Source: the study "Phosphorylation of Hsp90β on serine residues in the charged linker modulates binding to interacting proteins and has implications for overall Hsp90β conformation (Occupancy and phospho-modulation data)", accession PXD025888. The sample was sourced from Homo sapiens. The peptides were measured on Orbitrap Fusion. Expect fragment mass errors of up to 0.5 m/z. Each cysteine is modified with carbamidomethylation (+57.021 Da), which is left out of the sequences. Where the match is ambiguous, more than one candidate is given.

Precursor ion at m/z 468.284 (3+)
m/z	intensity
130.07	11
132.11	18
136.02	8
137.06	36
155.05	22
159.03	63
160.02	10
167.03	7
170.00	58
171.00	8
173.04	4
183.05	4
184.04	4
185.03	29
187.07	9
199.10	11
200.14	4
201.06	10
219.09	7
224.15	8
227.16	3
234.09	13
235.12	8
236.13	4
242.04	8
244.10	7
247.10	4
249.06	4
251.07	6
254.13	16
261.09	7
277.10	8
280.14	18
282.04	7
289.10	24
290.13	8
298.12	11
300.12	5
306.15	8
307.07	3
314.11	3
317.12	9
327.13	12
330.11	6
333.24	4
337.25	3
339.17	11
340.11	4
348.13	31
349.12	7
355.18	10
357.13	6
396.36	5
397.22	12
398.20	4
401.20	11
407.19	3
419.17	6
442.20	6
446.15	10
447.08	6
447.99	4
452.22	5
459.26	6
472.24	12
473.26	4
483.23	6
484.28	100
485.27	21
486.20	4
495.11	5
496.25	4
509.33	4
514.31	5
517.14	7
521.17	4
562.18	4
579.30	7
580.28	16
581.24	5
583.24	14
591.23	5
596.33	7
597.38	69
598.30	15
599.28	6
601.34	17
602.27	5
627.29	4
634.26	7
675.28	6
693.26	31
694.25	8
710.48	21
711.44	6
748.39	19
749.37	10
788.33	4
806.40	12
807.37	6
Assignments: 185.03: y1, 298.12: y2, 397.22: y3, 199.10: y3(2+), 484.28: y4, 597.38: y5, 710.48: y6, 224.15: b2, 339.17: b3, 170.00: b3(2+), 580.28: b6, 693.26: b7, 806.40: b8, 280.14: y2-H2O, 579.30: y5-H2O, 419.17: b4-NH3, 398.20: y3 13C, 485.27: y4 13C, 581.24: b6 13C, 598.30: y5 13C, 694.25: b7 13C, 711.44: y6 13C, 807.37: b8 13C
Best candidate: SK(+8)DPSGLLISVIR(+10)
Chance of being right: 99%
Mods: a heavy SILAC label on K2 and a heavy SILAC label on R13
Share of listed intensity explained: 42%
Bonds covered: 9 of 12
From protein: Exocyst complex component 4 (EXOC4, Q96A65)
Position in protein: 17-29
Protein's organism: Homo sapiens
Observed mass: 1401.830 Da
Order not shown by the fragments: S1-K2, P4-G6